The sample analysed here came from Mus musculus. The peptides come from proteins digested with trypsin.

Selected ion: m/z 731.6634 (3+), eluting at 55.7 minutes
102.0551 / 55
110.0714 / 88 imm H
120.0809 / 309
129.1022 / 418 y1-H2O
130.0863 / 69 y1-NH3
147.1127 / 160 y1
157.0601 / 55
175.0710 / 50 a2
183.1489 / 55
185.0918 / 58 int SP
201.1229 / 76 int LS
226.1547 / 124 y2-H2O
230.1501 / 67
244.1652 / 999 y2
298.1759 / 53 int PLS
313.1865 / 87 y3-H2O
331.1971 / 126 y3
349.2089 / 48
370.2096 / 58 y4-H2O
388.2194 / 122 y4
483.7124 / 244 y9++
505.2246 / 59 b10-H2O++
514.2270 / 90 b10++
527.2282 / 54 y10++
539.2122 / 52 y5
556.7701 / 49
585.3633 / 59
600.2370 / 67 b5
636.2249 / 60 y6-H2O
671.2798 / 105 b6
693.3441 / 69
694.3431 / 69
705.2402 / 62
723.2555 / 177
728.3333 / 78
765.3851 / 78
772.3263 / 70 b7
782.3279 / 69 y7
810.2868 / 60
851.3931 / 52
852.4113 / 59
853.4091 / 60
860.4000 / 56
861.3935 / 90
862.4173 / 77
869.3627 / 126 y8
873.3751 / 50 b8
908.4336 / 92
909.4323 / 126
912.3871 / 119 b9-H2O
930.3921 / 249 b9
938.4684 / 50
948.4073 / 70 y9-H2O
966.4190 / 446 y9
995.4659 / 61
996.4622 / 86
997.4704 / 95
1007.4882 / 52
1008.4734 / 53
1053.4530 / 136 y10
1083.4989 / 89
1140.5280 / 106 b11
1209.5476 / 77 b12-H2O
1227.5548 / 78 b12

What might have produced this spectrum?
SDPYHATTGPLSPSKDC[+47.9847]GSPK
Chance of being right: 90%
Other possibilities: none